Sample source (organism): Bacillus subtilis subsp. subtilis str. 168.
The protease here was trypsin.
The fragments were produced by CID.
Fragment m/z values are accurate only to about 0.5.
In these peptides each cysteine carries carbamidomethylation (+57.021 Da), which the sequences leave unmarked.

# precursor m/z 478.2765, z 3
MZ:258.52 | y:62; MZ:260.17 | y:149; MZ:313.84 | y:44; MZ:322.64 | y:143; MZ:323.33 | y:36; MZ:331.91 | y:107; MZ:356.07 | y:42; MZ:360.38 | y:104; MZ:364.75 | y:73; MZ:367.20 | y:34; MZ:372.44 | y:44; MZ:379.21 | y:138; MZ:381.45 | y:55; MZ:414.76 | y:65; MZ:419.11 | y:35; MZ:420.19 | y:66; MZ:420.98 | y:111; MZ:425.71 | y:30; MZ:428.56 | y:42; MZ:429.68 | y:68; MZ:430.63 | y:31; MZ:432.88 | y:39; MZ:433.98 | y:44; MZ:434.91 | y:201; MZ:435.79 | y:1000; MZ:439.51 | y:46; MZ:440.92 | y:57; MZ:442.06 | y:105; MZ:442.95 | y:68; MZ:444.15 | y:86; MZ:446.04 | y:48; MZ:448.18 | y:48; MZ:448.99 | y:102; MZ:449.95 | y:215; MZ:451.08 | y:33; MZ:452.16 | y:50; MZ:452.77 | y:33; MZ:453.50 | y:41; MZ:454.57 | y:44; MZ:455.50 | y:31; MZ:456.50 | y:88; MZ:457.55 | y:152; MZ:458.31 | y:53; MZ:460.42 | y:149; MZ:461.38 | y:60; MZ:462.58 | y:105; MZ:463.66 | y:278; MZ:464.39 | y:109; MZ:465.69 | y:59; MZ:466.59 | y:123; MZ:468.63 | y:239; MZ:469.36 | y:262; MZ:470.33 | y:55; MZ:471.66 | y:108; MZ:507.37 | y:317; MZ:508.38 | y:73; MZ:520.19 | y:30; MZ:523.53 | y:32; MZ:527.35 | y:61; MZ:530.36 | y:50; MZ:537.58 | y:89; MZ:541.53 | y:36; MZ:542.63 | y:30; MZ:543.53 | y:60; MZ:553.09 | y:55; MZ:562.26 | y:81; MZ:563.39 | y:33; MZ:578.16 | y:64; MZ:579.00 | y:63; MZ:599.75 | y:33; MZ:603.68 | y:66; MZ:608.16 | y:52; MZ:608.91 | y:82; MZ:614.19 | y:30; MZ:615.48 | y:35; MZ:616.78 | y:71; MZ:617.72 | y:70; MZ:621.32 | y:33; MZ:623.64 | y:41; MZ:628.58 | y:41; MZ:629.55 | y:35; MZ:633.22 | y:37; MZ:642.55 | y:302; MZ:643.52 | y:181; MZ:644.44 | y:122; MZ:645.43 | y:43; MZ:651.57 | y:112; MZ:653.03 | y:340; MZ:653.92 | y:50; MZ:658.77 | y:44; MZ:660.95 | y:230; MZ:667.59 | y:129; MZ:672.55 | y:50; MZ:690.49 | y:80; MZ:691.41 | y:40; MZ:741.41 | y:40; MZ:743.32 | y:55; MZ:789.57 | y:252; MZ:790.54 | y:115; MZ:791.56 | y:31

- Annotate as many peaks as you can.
  y3 360.38
y8^2 457.55
y4 507.37
y4+i 508.38
b9^2 537.58
y11^2 667.59
b6 690.49
b6+i 691.41
b7 789.57
b7+i 790.54

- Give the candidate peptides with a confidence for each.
  VTYRGIVHFGRK (0.99)

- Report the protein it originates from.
  Iron-sulfur cluster assembly protein SufB (sufB, O32162), residues 354 to 365.

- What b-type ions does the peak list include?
  b6, b7 and b9.

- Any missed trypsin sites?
  2 found, after R4 and R11.